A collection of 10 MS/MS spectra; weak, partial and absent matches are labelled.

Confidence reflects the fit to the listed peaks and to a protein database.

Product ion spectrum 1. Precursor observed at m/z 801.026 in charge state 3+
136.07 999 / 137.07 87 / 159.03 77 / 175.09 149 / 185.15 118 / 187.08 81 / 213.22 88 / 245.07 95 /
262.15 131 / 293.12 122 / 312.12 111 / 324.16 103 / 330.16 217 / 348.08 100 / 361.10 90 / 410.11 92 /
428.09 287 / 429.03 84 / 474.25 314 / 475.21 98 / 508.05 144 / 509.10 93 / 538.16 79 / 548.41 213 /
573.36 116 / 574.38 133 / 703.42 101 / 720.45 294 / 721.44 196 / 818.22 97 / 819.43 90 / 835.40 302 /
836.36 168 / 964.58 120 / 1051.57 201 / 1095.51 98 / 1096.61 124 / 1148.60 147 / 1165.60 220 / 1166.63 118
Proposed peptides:
1. ISVS(+79.97)S(+79.97)DSVSTLNSEDFVLVSR, probability 0.25
2. IS(+79.97)VSS(+79.97)DSVSTLNSEDFVLVSR, probability 0.20
3. IS(+79.97)VS(+79.97)SDSVSTLNSEDFVLVSR, probability 0.15
4. ISVS(+79.97)SDS(+79.97)VSTLNSEDFVLVSR, probability 0.05
Matched peaks for the first candidate:
  175.09 y1
  262.15 y2
  361.10 y3 or y6^2+
  474.25 y4
  475.21 y4 13C
  573.36 y5
  574.38 y10-H2O^2+
  703.42 y6-NH3
  720.45 y6
  818.22 b7-H2O
  835.40 y7
  836.36 y7 13C
  964.58 y8 or b17^2+
  1051.57 y9
  1095.51 y20-H3PO4^2+
  1148.60 y10-NH3
  1165.60 y10
  1166.63 y10 13C

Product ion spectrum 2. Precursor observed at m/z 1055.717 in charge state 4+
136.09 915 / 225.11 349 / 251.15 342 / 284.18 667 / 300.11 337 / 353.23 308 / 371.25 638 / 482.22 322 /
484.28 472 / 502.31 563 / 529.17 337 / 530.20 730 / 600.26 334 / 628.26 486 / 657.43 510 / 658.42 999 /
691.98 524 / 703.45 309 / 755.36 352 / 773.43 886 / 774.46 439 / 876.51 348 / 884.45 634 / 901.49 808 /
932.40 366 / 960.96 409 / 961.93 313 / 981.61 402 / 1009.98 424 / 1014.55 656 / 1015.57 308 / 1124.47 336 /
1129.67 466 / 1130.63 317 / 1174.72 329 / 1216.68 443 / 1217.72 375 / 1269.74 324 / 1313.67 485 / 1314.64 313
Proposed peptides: unidentified

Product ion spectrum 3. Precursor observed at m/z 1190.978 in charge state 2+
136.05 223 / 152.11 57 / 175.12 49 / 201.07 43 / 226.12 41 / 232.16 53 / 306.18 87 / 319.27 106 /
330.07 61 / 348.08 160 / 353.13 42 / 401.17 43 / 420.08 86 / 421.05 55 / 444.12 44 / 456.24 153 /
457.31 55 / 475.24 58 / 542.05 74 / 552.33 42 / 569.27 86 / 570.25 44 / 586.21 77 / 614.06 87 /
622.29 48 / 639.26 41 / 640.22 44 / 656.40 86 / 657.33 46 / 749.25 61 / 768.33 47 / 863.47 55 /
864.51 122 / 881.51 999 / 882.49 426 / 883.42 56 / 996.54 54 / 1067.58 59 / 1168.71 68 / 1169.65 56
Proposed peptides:
1. AESES(+79.97)DGQAEETADPQSLHSGR, probability 0.45
2. AES(+79.97)ESDGQAEETADPQSLHSGR, probability 0.40
3. AESESDGQAEET(+79.97)ADPQSLHSGR, probability 0.10
Matched peaks for the first candidate:
  175.12 y1
  201.07 b2
  232.16 y2
  319.27 y3
  456.24 y4
  457.31 y4 13C
  552.33 y5-NH3
  569.27 y5
  656.40 y6
  657.33 y6 13C
  863.47 y8-H2O
  864.51 y8-NH3
  881.51 y8
  882.49 y8 13C
  996.54 y9
  1067.58 y10
  1168.71 y11
  1169.65 y11 13C

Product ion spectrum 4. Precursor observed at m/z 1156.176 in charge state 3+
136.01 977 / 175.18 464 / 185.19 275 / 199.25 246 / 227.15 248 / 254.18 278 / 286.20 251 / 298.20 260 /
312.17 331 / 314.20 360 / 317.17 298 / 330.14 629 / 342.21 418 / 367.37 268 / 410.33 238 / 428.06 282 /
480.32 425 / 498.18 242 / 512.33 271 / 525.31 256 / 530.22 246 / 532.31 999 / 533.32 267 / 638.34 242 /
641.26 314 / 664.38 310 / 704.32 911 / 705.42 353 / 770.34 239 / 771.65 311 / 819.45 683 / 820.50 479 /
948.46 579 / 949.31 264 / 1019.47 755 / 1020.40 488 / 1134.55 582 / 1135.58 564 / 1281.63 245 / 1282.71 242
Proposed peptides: no reliable match

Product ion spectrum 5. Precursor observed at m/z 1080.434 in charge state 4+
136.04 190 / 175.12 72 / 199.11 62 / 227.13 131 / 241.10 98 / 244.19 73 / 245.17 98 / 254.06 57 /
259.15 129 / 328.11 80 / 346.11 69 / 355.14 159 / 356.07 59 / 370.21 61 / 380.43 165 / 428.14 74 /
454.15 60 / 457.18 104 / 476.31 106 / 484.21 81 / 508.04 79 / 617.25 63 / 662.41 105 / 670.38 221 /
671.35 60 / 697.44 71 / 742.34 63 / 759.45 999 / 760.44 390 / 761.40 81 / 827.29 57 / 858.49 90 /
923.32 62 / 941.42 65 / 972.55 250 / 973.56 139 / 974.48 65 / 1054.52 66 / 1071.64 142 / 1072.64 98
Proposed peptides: not identified

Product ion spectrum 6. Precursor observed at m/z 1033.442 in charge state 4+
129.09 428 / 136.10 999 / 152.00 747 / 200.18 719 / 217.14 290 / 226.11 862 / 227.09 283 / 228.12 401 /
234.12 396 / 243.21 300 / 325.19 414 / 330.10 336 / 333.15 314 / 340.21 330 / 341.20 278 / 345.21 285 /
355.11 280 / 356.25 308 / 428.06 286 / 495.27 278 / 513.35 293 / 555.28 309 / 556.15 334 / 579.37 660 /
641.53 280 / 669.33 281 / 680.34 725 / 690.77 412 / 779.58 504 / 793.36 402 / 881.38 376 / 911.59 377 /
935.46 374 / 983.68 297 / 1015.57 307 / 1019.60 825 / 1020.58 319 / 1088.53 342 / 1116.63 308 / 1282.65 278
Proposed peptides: unidentified

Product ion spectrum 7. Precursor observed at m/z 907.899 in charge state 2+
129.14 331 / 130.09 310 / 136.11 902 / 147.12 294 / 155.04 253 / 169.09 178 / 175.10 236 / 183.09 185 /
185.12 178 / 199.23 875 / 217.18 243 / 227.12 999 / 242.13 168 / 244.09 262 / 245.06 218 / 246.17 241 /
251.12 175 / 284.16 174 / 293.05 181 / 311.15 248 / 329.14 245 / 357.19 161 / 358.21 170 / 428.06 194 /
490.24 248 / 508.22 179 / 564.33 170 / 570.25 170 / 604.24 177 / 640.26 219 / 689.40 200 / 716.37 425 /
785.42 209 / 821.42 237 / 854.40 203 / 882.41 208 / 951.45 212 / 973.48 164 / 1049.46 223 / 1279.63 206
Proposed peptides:
1. LLLPGSS(+79.97)PSS(+79.97)PEDEVK, probability 0.50
2. LLLPGSSPS(+79.97)S(+79.97)PEDEVK, probability 0.20
3. LLLPGS(+79.97)SPSS(+79.97)PEDEVK, probability 0.10
4. LLLPGSS(+79.97)PS(+79.97)SPEDEVK, probability 0.05
Matched peaks for the first candidate:
  129.14 y1-H2O
  147.12 y1
  199.23 a2
  227.12 b2
  246.17 y2
  357.19 y3-H2O
  358.21 y3-NH3
  490.24 y4
  564.33 b6-NH3
  689.40 y13-H3PO4^2+
  716.37 y6
  785.42 y7-H3PO4
  1049.46 y9-H2O

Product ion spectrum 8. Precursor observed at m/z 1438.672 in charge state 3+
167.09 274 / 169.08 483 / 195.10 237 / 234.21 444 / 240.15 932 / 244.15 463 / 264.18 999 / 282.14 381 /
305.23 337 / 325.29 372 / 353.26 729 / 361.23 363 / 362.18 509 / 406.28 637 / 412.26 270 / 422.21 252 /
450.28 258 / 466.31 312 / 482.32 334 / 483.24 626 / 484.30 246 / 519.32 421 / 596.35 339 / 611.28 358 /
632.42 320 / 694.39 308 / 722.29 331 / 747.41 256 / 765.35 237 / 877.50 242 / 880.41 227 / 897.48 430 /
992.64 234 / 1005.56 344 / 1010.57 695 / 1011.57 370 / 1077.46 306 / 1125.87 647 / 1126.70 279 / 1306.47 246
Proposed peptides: not identified

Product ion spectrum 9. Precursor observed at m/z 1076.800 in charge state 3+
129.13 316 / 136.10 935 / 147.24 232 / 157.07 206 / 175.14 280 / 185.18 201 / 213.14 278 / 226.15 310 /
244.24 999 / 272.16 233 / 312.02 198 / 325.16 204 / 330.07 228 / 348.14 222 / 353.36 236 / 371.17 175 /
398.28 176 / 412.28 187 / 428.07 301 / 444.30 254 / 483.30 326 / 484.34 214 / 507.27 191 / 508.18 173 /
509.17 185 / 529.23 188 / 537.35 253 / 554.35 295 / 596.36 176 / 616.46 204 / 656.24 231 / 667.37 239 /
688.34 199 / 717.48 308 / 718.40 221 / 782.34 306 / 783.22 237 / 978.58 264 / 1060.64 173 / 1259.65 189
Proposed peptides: no confident match

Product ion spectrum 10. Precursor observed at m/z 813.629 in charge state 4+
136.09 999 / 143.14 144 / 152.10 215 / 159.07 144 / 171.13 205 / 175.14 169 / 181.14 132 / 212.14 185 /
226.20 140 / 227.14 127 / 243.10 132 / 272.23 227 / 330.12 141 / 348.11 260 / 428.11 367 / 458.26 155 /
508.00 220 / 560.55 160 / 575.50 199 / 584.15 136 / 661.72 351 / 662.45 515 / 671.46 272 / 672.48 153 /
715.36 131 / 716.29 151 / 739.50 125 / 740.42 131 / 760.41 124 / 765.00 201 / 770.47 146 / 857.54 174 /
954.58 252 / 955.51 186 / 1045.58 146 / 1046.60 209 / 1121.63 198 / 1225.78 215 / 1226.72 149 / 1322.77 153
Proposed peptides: unknown

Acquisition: Taxon: Mus musculus. The peptides were measured on Orbitrap Fusion Lumos. Expect fragment mass errors of up to 0.5 m/z.